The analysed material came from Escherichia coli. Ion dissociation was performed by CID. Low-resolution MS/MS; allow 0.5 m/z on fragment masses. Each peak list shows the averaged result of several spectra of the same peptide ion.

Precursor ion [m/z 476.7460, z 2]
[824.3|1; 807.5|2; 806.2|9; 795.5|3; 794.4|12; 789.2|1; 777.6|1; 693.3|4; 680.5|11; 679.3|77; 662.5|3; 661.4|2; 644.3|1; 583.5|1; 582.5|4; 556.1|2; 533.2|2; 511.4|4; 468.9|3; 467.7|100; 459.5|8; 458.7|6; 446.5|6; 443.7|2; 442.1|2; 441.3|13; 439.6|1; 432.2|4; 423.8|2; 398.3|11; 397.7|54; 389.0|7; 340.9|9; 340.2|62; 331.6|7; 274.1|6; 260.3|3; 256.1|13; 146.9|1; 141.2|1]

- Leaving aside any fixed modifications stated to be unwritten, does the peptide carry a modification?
  Negative.

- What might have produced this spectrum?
  - ASDPANHLK | 99%

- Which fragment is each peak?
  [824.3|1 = ?; 807.5|2 = ?; 806.2|9 = b(8)+; 795.5|3 = y(7)+ isotope; 794.4|12 = y(7)+; 789.2|1 = ?; 777.6|1 = ?; 693.3|4 = b(7)+; 680.5|11 = ?; 679.3|77 = y(6)+; 662.5|3 = y(6)-NH3+; 661.4|2 = y(6)-H2O+; 644.3|1 = ?; 583.5|1 = y(5)+ isotope; 582.5|4 = y(5)+; 556.1|2 = b(6)+; 533.2|2 = ?; 511.4|4 = y(4)+; 468.9|3 = ?; 467.7|100 = parent-H2O++; 459.5|8 = ?; 458.7|6 = ?; 446.5|6 = ?; 443.7|2 = ?; 442.1|2 = ?; 441.3|13 = y(8)++; 439.6|1 = ?; 432.2|4 = ?; 423.8|2 = ?; 398.3|11 = ?; 397.7|54 = y(7)++; 389.0|7 = ?; 340.9|9 = ?; 340.2|62 = y(6)++; 331.6|7 = ?; 274.1|6 = b(3)+; 260.3|3 = y(2)+; 256.1|13 = b(3)-H2O+; 146.9|1 = ?; 141.2|1 = ?]

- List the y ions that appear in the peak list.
  y2, y4, y5, y6, y7 and y8.

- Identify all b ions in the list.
  b3, b6, b7 and b8.

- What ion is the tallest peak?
  m/z 467.7: parent-H2O++, the whole peptide after loss of water.

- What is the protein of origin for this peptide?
  Glutathione-binding protein GsiB (gsiB, P75797), residues 116 to 124.